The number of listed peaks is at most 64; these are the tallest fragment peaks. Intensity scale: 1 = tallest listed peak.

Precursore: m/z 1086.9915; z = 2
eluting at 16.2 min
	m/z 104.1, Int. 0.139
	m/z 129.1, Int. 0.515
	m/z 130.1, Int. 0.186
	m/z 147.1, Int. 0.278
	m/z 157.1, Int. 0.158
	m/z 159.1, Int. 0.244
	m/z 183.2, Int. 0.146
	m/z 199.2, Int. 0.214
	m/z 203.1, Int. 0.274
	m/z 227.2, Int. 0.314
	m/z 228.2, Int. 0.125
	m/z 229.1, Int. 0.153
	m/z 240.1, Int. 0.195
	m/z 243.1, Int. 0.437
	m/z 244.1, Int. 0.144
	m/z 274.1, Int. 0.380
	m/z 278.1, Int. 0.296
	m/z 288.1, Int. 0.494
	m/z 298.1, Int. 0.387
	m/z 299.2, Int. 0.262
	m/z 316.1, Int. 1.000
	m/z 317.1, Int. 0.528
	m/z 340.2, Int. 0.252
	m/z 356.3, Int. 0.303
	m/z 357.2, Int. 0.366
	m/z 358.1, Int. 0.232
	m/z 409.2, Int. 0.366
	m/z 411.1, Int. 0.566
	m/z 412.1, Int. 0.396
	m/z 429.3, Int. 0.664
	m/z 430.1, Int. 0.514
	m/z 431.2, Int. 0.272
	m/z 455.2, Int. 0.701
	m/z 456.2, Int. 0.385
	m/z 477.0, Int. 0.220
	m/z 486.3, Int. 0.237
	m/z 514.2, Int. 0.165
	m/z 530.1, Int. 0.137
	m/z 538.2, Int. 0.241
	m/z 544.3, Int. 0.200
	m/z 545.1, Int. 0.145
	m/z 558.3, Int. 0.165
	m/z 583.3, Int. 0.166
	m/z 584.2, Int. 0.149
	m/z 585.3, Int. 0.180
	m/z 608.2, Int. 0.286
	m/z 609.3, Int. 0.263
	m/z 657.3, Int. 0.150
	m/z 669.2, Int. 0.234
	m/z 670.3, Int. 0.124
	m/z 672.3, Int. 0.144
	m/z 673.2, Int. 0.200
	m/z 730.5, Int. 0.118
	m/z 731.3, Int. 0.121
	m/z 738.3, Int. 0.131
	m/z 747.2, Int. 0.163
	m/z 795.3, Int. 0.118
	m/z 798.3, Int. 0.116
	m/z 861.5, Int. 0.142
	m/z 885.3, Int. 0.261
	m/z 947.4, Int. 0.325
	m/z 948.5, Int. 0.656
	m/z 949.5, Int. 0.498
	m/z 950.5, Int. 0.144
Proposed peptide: SDATEKDLSDLISEMEMMK, confident, 99%
Modifications: none; Formula: C88H149N21O36S3; Calculated mass: 2171.9636 Da; Precursor error: +2.2 ppm; Bonds covered: 12 of 18; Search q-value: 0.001; Order not shown by the fragments: S1-D2, T4-D7, D10-I12
Peak annotations:
m/z 147.1: y1
m/z 278.1: y2
m/z 409.2: y3
m/z 538.2: y4
m/z 669.2: y5
m/z 798.3: y6
m/z 885.3: y7
m/z 657.3: y11²⁺
m/z 203.1: b2
m/z 274.1: b3
m/z 747.2: b7
m/z 947.4: b9
m/z 948.5: b17²⁺
m/z 129.1: y1-H2O
m/z 104.1: imm M
m/z 670.3: y5 M+1

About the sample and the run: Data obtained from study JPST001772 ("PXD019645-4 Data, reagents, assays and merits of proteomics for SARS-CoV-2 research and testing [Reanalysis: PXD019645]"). Digest: trypsin. The instrument used was Orbitrap Fusion Lumos. Fragments were measured at unit resolution, so match them within 0.5 m/z.